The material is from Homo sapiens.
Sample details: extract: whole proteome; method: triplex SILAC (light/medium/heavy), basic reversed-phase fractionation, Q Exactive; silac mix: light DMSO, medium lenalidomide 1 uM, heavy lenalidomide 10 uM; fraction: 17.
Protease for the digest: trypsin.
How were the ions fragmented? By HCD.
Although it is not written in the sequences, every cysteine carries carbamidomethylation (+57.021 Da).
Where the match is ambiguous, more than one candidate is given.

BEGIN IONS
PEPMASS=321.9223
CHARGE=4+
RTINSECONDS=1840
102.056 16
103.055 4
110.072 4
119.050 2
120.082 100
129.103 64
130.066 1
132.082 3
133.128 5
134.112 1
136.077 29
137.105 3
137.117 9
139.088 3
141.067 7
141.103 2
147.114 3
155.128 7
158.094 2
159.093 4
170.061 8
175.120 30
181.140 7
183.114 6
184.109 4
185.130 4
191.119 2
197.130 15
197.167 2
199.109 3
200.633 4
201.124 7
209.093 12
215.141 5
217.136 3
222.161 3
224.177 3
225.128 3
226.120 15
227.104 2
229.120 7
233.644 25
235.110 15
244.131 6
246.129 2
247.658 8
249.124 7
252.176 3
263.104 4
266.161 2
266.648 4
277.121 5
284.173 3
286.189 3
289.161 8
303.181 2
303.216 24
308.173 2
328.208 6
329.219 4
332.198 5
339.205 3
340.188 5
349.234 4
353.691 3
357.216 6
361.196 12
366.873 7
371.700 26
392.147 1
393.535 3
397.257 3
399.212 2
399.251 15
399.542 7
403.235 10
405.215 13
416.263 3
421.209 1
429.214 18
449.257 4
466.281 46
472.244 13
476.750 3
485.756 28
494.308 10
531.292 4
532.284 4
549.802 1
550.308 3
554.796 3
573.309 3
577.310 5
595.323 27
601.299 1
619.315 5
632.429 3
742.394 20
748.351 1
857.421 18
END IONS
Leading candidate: ADKLDFEYKR
ID confidence: 99%
Precursor mass error: +7.1 ppm
Protein match: Protein Hook homolog 3 (HOOK3, Q86VS8)
Position in protein: 389-398
Protein's organism: Homo sapiens
Observed mass: 1283.660 Da
Peak assignments:
| m/z | ion |
|---|---|
| 120.082 | imm. F |
| 466.281 | y3 |
| 175.120 | y1 |
| 136.077 | imm. Y |
| 485.756 | y7(2+) |
| 595.323 | y4 |
| 371.700 | y5(2+) |
| 233.644 | y3(2+) |
| 303.216 | y2 |
| 742.394 | y5 |
| 857.421 | y6 |
| 429.214 | y6(2+) |
| 102.056 | imm. E |
| 235.110 | internal DF-CO |
| 472.244 | internal DKLD |
| 405.215 | y9(3+) |
| 289.161 | y4-H2O(2+) |
| 249.124 | internal FE-CO |
| 229.120 | internal LD |
| 201.124 | internal LD-CO |
| 366.873 | y8(3+) |
| 244.131 | internal DK |
| 357.216 | internal DKL |
| 577.310 | y4-H2O |
| 277.121 | internal FE |
| 263.104 | internal DF |
| 449.257 | y3-NH3 |
| 225.128 | y3-NH3(2+) |
| 476.750 | y7-H2O(2+) |
| 286.189 | y2-NH3 |
| 158.094 | y1-NH3 |
| 421.209 | internal EYK |
| 392.147 | internal DFE |
| 549.802 | y8(2+) |